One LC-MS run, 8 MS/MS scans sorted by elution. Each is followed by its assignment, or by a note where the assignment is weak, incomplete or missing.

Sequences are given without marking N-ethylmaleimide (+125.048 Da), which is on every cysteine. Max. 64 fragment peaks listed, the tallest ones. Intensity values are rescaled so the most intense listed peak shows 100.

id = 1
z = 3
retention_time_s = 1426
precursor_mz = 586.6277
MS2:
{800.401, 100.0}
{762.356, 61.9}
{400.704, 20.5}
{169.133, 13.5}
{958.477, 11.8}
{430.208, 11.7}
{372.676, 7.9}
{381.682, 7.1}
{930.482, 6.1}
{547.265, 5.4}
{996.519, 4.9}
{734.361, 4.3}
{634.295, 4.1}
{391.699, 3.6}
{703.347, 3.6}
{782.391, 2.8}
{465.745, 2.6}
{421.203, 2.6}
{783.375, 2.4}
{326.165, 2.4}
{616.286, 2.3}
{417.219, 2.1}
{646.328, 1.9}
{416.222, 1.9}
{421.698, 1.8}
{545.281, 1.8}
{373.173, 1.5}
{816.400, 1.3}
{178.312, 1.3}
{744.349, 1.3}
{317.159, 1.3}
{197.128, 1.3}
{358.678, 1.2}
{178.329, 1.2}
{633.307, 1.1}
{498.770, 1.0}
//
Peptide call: TRASMSQPVPGTQANGR - 0.99
Modifications: none | Precursor mass error: -1.5 ppm | Share of listed intensity explained: 95% | Backbone bonds with an ion: 10 of 16
Peak annotations:
169.133: internal-PV-CO
197.128: internal-PV
372.676: b7-H2O²⁺
381.682: b7²⁺
391.699: y8-H2O²⁺
400.704: y8²⁺
416.222: b4
417.219: y4
421.203: b8-H2O²⁺
421.698: b8-NH3²⁺
430.208: b8²⁺
498.770: y10²⁺
545.281: y5
547.265: b5
616.286: b6-H2O
634.295: b6
646.328: y6
703.347: y7
734.361: a7
744.349: b7-H2O
762.356: b7
782.391: y8-H2O
783.375: y8-NH3
800.401: y8
930.482: a9
958.477: b9
996.519: y10

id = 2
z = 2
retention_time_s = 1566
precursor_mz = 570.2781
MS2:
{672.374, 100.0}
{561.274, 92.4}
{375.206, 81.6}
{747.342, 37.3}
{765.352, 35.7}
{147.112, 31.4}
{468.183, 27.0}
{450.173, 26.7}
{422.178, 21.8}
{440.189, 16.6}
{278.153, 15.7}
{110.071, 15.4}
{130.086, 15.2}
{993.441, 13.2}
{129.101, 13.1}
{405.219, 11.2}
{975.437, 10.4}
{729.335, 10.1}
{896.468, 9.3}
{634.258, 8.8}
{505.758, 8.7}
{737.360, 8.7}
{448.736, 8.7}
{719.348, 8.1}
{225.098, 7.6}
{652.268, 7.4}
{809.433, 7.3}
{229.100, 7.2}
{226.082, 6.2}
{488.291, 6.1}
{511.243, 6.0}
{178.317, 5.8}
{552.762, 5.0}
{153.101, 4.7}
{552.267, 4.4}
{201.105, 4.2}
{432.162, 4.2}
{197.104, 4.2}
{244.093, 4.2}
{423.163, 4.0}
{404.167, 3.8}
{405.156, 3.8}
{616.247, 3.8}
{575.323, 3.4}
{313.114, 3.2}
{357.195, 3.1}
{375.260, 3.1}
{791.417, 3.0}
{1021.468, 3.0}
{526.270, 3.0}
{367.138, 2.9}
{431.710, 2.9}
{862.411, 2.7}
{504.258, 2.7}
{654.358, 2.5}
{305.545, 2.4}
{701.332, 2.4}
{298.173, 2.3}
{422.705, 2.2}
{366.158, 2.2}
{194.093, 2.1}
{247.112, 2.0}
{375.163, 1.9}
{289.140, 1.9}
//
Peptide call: ENSHPSIPMK - 0.99
Modifications: none | Precursor mass error: -2.1 ppm | Share of listed intensity explained: 85% | Backbone bonds with an ion: 9 of 9
Peak annotations:
110.071: Imm-H
129.101: y1-H2O
130.086: y1-NH3
147.112: y1
197.104: internal-SH-CO
201.105: internal-PM-CO
225.098: internal-SH
226.082: b2-H2O
229.100: internal-PM
244.093: b2
278.153: y2
313.114: b3-H2O
357.195: y3-H2O
375.206: y3
405.219: y7²⁺
422.705: b8-H2O²⁺
431.710: b8²⁺
440.189: a4
448.736: y8²⁺
450.173: b4-H2O
468.183: b4
488.291: y4
505.758: y9²⁺
526.270: internal-PSIPM
561.274: parent-H2O²⁺
575.323: y5
634.258: b6-H2O
652.268: b6
654.358: y6-H2O
672.374: y6
737.360: a7
747.342: b7-H2O
765.352: b7
791.417: y7-H2O
809.433: y7
862.411: b8
896.468: y8
975.437: b9-H2O
993.441: b9

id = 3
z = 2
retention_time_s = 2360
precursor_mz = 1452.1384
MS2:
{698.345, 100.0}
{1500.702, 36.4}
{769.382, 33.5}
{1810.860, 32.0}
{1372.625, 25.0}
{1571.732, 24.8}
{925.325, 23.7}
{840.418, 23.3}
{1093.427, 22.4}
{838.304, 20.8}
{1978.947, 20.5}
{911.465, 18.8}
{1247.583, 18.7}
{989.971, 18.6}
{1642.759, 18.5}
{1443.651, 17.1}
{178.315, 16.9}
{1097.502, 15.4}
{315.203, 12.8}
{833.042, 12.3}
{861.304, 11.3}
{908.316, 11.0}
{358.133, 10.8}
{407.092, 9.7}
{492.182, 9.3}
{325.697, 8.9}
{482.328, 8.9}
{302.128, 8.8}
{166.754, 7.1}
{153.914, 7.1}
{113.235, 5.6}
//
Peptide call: M(ox)FDGAGNESPAPAAAGASTSGEAAAPNGDAPK - 0.90
Modifications: oxidation on M1 | Precursor mass error: -1.8 ppm | Share of listed intensity explained: 83% | Backbone bonds with an ion: 15 of 31
Peak annotations:
315.203: y3
358.133: internal-NGDA
698.345: y7
769.382: y8
838.304: b8
840.418: y9
908.316: b9-NH3
911.465: y10
925.325: b9
989.971: y23²⁺
1093.427: b11
1097.502: y12
1247.583: y29²⁺
1372.625: y15
1443.651: y16
1500.702: y17
1571.732: y18
1642.759: y19
1810.860: y21
1978.947: y23

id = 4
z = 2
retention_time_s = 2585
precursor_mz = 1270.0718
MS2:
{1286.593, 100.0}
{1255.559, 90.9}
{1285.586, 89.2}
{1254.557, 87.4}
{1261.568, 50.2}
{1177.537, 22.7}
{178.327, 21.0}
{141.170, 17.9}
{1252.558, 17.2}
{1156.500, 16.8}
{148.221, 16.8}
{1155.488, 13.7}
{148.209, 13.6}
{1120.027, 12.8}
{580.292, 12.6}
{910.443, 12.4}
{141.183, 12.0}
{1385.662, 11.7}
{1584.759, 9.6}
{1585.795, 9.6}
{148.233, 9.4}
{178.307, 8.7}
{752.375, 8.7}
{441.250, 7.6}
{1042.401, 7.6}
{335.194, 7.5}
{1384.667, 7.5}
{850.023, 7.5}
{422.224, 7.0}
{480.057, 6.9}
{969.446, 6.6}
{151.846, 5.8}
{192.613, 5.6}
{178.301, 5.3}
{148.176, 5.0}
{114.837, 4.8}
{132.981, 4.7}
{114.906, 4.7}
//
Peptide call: ADDATGAESHSLVPYDSATASASTSK - 0.90
Modifications: none | Precursor mass error: -2.7 ppm | Share of listed intensity explained: 71% | Backbone bonds with an ion: 10 of 25
Peak annotations:
335.194: y3
422.224: y4
580.292: y6
752.375: y8
910.443: y10
969.446: y19²⁺
1042.401: b11
1155.488: b12
1156.500: b12+i
1254.557: b13
1255.559: b13+i
1261.568: parent-NH3²⁺
1285.586: y13
1286.593: y13+i
1384.667: y14
1385.662: y14+i
1584.759: y16

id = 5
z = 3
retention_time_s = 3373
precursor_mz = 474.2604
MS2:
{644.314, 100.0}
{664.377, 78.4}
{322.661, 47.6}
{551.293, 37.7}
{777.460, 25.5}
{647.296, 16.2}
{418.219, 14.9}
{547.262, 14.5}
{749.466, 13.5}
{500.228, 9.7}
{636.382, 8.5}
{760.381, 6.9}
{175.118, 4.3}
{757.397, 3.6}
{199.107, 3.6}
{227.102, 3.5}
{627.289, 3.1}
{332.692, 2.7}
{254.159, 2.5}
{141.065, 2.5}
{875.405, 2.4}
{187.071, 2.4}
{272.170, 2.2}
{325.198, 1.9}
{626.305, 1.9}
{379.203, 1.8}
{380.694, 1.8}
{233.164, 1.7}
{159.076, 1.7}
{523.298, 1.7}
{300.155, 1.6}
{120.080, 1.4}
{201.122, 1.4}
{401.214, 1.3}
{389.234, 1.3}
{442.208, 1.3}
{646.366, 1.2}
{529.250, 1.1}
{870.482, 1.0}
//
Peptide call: RPAPELLPEGWR - 0.99
Modifications: none | Precursor mass error: -2.0 ppm | Share of listed intensity explained: 88% | Backbone bonds with an ion: 8 of 11
Peak annotations:
159.076: internal-EG-CO
175.118: y1
187.071: internal-EG
199.107: internal-PE-CO
227.102: internal-PE
254.159: b2
322.661: y5²⁺
325.198: b3
332.692: b6²⁺
379.203: y6²⁺
389.234: b7²⁺
418.219: y3
523.298: a5
529.250: y4-H2O
547.262: y4
551.293: b5
626.305: y5-H2O
627.289: y5-NH3
636.382: a6
644.314: y5
646.366: b6-H2O
664.377: b6
749.466: a7
757.397: y6
777.460: b7
870.482: y7

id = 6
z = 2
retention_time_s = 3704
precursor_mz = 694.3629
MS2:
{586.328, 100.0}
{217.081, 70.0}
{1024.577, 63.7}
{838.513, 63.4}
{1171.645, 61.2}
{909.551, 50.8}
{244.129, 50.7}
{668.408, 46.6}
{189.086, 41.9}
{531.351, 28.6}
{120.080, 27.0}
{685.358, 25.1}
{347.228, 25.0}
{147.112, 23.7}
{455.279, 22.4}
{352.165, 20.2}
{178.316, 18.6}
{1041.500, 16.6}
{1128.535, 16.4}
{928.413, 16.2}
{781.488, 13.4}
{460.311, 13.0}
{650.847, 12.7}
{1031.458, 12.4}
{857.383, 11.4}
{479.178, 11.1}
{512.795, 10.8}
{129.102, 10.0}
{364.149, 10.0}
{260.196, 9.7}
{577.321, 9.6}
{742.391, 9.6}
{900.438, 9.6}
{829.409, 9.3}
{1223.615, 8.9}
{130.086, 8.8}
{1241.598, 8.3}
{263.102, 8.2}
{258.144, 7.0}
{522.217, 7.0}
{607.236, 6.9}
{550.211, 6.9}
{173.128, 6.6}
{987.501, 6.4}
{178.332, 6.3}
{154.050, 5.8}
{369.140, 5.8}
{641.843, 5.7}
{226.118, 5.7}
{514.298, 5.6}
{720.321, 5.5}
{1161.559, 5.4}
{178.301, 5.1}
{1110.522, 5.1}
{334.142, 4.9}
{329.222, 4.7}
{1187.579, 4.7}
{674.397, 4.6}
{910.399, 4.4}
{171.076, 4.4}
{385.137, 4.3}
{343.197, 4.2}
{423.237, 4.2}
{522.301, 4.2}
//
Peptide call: SEFDAGLHALSIK - 0.99
Modifications: none | Precursor mass error: -2.2 ppm | Share of listed intensity explained: 79% | Backbone bonds with an ion: 12 of 12
Peak annotations:
120.080: Imm-F
129.102: y1-H2O
130.086: y1-NH3
147.112: y1
189.086: a2
217.081: b2
260.196: y2
263.102: internal-FD
329.222: y3-H2O
334.142: internal-FDA
347.228: y3
364.149: b3
455.279: y9²⁺
460.311: y4
479.178: b4
512.795: y10²⁺
522.217: a5
531.351: y5
550.211: b5
577.321: y11-H2O²⁺
586.328: y11²⁺
607.236: b6
641.843: y12-H2O²⁺
650.847: y12²⁺
668.408: y6
685.358: parent-H2O²⁺
720.321: b7
781.488: y7
838.513: y8
857.383: b8
909.551: y9
910.399: b9-H2O
928.413: b9
1024.577: y10
1041.500: b10
1110.522: b11-H2O
1128.535: b11
1171.645: y11
1223.615: b12-H2O

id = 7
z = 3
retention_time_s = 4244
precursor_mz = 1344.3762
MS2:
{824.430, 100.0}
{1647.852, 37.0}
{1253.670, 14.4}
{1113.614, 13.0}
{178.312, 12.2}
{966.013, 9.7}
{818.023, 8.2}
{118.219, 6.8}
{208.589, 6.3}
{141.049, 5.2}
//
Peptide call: DAASTPIPAERPPSVVITQPVVSAPPAEPSLTQSQISHR - 0.60; else another sequence or form - 0.40
Peak annotations:
824.430: b9
966.013: b19²⁺
1113.614: b22²⁺
1253.670: y11
1647.852: y15

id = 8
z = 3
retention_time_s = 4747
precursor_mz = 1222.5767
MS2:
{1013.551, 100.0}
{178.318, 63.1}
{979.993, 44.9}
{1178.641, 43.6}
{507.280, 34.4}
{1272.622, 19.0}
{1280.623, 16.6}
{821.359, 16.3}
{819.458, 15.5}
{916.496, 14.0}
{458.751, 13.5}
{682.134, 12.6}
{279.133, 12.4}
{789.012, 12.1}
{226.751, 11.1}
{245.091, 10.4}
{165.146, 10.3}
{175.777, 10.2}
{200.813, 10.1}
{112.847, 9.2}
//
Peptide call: FYAPPNMPGMPPM(ox)PYPPQQFGQYPPPPPGAAGPR - 0.30; else FYAPPNMPGM(ox)PPMPYPPQQFGQYPPPPPGAAGPR - 0.25; else another sequence or form - 0.45
Too few site-determining ions to place the modification firmly.
Peak annotations for the first candidate:
458.751: y10²⁺
507.280: y11²⁺
821.359: b7
916.496: y10
979.993: y19²⁺
1013.551: y11
1280.623: y24²⁺

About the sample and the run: The study's record names Yarrowia lipolytica and Rhodotorula toruloides. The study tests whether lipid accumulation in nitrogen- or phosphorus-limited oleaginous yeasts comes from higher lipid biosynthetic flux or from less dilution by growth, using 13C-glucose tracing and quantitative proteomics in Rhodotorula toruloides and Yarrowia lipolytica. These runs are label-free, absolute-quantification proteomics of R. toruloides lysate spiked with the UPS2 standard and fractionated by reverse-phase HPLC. Sample details: strain: IFO0880; material: cells; method: label-free data-dependent acquisition, Orbitrap Fusion Lumos. The peptides come from proteins digested with trypsin. Dissociation method: HCD.